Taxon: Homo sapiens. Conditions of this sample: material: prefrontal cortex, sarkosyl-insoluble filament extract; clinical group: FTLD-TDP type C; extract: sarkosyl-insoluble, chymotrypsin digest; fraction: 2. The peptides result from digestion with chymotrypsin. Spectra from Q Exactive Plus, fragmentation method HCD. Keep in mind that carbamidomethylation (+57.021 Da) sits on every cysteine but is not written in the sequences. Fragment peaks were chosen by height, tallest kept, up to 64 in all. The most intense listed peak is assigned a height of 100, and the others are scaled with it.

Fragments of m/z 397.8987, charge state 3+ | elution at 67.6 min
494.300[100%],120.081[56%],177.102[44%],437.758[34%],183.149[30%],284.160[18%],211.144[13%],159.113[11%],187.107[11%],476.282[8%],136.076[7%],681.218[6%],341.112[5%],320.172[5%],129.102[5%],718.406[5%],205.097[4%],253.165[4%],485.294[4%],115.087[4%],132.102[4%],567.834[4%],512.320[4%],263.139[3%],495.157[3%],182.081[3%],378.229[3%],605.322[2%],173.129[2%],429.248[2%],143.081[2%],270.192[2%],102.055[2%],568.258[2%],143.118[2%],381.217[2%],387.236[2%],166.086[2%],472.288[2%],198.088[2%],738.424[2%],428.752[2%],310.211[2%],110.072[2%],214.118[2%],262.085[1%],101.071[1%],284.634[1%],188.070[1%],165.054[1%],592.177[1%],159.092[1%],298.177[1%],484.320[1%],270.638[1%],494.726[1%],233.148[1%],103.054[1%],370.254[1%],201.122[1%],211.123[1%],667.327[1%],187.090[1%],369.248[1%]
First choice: GFIRLESRTL (confident, 99%)
Formula: C53H90N16O15 | Theoretical neutral mass: 1190.6772 Da | Precursor error: -2.4 ppm | Share of listed intensity explained: 61% | Bonds covered: 8 of 9 | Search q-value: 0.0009 | Source protein: Paraspeckle component 1 (PSPC1, Q8WXF1) | Residues the ladder does not order: S7-R8
Peak annotations: {"132.10": "y1+", "233.15": "y2+", "476.28": "y4+", "605.32": "y5+", "718.41": "y6+", "437.76": "y7++", "494.30": "y8++", "567.83": "y9++", "205.10": "b2+", "428.75": "y7-H2O++", "429.25": "y7-NH3++", "485.29": "y8-H2O++", "177.10": "a2+", "270.19": "int IR", "512.32": "int IRLE", "102.06": "immonium E", "120.08": "immonium F"}